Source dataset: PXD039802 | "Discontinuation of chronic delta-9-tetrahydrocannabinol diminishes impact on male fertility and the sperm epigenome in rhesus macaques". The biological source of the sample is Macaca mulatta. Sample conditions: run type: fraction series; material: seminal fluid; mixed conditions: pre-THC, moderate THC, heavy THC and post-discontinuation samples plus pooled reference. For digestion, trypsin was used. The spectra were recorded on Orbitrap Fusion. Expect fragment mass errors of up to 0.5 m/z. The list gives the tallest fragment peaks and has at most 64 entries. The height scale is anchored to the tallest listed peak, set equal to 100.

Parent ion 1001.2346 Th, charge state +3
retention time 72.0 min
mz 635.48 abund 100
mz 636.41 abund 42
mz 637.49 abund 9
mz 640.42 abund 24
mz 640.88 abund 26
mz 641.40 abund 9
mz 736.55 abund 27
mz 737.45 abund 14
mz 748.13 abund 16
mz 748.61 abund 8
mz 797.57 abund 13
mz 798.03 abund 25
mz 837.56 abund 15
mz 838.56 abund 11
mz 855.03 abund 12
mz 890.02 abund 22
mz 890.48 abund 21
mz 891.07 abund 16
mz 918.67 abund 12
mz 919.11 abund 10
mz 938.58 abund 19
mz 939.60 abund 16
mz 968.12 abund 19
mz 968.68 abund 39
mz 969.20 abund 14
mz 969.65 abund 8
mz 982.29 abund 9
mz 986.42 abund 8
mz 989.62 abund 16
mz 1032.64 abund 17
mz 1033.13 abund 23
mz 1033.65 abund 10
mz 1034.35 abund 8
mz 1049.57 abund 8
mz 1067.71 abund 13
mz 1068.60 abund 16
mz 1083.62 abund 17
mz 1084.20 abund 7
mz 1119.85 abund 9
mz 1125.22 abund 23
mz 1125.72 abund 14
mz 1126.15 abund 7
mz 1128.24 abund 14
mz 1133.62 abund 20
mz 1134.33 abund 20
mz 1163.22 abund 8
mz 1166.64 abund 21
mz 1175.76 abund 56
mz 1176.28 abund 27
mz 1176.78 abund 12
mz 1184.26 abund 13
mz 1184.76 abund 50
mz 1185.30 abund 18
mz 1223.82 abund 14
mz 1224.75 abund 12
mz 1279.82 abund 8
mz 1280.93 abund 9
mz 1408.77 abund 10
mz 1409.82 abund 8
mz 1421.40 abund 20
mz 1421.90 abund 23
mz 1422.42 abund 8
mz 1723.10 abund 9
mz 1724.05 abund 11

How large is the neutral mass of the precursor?
Taking the proton mass 1.00728 off the m/z and then multiplying by 3 gives 3000.682 Da.

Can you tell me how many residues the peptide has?
It contains 21 residues.

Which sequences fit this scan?
  (tmtpro)-VAWK(tmtpro)ADGSAVNAGVETTTPSK(tmtpro) (near certain)

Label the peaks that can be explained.
635.48 y3; 736.55 y4; 837.56 y5; 938.58 y6; 1067.71 y7; 1166.64 y8; 1223.82 y9; 1408.77 y11; 1723.10 y15; 1279.82 b6; 640.42 b6^2; 748.13 b9^2; 797.57 b10^2; 890.02 b12^2; 918.67 b13^2; 968.12 b14^2; 1032.64 b15^2; 1133.62 b17^2; 1184.26 b18^2; 1049.57 y7-H2O; 636.41 y3 M+1; 737.45 y4 M+1; 1224.75 y9 M+1; 1409.82 y11 M+1; 1724.05 y15 M+1

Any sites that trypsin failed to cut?
After K4; 1 in total.

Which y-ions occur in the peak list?
y3, y4, y5, y6, y7, y8, y9, y11 and y15.